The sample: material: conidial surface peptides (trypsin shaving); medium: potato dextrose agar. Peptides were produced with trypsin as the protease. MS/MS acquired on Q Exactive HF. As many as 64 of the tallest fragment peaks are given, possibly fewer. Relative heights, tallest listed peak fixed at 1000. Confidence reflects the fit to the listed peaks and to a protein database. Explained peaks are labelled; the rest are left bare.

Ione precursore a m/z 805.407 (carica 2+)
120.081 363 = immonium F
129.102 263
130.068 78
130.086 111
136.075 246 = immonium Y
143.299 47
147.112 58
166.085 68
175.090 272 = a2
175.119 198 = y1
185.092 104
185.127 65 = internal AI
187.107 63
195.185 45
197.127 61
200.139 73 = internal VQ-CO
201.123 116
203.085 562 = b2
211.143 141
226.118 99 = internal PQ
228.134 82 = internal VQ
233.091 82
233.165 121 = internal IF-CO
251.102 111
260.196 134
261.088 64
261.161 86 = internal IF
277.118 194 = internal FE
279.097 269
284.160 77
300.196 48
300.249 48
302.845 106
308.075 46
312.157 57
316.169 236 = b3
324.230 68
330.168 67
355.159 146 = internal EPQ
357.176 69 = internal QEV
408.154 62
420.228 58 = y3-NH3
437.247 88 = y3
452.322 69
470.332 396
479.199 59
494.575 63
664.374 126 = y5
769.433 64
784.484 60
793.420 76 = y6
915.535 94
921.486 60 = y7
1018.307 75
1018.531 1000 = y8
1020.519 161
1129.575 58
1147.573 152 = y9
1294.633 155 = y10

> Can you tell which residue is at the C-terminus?
R = arginine.

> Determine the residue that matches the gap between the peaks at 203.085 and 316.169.
The residue mass of leucine or isoleucine (L/I) is 113.084, which matches the gap of 113.084.

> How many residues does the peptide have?
Residue count: 13.

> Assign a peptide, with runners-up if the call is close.
MAIFEPQEVQYVR (very high, 99%)

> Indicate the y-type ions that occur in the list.
y1, y3, y5, y6, y7, y8, y9 and y10.

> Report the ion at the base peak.
m/z 1018.531 is y8: the last 8 residues (PQEVQYVR), charge 1+.